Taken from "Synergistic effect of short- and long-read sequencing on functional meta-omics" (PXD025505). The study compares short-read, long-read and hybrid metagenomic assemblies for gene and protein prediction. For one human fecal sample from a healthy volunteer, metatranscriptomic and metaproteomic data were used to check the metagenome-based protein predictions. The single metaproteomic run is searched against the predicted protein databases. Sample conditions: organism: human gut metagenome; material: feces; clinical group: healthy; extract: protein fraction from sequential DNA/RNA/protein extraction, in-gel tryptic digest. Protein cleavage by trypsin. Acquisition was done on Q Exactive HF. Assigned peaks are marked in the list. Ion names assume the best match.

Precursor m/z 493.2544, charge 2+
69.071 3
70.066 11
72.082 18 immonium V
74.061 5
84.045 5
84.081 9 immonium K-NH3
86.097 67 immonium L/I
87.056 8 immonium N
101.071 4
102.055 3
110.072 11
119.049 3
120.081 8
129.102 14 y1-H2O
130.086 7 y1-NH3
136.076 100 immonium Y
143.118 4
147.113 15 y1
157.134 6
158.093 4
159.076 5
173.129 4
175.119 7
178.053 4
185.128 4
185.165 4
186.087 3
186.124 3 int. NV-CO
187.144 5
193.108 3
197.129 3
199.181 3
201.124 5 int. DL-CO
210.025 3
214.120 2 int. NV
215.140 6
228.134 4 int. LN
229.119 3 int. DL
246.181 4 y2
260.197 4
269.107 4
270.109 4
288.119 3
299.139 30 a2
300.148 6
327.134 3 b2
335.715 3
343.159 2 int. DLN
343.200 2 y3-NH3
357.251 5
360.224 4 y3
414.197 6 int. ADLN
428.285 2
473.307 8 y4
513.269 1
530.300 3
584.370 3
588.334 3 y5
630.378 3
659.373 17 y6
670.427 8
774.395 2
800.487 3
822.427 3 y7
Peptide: YYADLNVK (prob. 0.99)
PTMs: none | Elemental formula: C46H68N10O14 | Precursor error: +2.6 ppm | Intensity explained: 66% | Backbone bonds with an ion: 7 of 7 | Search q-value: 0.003 | Observed mass: 984.494 Da | Order not shown by the fragments: none